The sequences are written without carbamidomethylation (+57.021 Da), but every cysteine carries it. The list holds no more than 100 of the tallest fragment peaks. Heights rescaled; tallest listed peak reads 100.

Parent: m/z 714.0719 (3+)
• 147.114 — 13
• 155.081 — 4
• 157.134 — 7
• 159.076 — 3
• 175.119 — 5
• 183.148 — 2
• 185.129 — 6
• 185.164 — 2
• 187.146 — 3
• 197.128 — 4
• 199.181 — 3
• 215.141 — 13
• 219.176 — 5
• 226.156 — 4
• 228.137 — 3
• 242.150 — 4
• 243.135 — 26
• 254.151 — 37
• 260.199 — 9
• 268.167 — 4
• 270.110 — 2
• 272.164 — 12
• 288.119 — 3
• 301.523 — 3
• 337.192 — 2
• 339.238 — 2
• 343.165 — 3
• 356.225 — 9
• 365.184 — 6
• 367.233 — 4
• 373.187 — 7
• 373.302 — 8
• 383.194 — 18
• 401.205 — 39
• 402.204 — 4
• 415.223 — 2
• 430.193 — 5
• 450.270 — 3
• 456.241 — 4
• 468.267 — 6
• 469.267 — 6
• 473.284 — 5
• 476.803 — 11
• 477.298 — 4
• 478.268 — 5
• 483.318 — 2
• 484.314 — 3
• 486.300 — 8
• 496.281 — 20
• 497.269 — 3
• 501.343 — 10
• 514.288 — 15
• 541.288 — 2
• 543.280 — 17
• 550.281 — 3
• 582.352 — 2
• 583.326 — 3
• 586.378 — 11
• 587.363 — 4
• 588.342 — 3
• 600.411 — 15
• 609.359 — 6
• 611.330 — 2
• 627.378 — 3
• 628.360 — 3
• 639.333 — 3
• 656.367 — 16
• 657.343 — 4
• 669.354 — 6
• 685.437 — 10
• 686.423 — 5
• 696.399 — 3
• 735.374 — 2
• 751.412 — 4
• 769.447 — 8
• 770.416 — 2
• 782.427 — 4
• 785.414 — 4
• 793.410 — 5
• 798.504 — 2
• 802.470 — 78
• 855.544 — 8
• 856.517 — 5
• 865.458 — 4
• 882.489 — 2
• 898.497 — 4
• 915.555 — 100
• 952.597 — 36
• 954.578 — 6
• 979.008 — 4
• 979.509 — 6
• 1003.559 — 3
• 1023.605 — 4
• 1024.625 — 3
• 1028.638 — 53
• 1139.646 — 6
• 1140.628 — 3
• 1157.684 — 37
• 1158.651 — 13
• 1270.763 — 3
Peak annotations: y9 (952.597) | y9 2+ (476.803) | y6 (685.437) | y8 (855.544) | a2 (157.134) | b2 (185.129) | b6 (669.354) | y4 (473.284) | y1 (175.119) | y15-NH3 2+ (785.414)
Call: LALQQDLTSM[Oxidation]APGLVIQAVR - probable, 90%
Modifications: oxidation on M10 | Chemical formula: C93H162N26O29S | Precursor mass error: +10.1 ppm | Backbone bonds with an ion: 7 of 19 | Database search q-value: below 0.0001 | Protein's organism: Homo sapiens | Neutral mass: 2139.194 Da
Further peaks fit a co-eluting peptide: GTIEILSDVQLIK (2+), giving y1 (147.114) | b2 (159.076) | y2 (260.199) | b4 (401.205) | y4 (501.343) | b5 (514.288) | y5 (600.411) | y7 (802.470) | y8 (915.555) | y9 (1028.638) | y10 (1157.684) | y11 (1270.763)

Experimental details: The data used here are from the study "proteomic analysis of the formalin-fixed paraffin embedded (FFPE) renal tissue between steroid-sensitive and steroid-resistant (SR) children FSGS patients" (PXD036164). Sample origin: Homo sapiens. Experimental condition: material: kidney biopsy, formalin-fixed paraffin-embedded; clinical group: focal segmental glomerulosclerosis (children). The digestion used trypsin. The fragmentation method was HCD, and the measurements were made on Q Exactive HF.